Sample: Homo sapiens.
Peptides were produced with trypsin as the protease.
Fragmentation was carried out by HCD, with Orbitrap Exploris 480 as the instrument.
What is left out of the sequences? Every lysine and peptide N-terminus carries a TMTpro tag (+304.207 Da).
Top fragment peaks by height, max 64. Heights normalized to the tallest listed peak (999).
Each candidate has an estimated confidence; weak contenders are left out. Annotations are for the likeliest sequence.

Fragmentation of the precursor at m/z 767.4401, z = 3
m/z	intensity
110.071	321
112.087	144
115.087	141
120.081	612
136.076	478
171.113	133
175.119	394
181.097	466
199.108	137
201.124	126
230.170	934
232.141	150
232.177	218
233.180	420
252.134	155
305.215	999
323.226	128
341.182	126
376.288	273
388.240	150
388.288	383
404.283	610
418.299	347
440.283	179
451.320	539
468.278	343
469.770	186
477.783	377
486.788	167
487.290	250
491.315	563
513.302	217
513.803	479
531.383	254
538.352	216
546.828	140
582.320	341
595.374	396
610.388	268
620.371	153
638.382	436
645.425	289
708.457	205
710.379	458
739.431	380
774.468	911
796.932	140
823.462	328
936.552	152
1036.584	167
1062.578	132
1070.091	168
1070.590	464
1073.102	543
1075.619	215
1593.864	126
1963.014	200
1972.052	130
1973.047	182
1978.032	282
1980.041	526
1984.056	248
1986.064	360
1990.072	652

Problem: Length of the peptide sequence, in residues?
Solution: The peptide is 14 residues long.

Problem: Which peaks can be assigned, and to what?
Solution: Imm-R-NH3 at 112.087 | Imm-Y at 136.076 | tag ion at 305.215 | a1 at 440.283 | y1 at 451.320 | b1 at 468.278 | y2 at 538.352 | b6^2 at 546.828 | b2 at 582.320 | y3 at 595.374 | y4 at 708.457 | b3 at 710.379 | y10^2 at 739.431 | b10^2 at 796.932 | b4 at 823.462 | b5 at 936.552 | b6-NH3 at 1075.619

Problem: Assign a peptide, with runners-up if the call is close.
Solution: YNQLLRIEEELGSK
Match probability: 99%

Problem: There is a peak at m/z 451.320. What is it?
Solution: The ion y1 accounts for m/z 451.320: the last residue (K), charge 1+.

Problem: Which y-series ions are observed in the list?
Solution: y1, y2, y3, y4 and y10.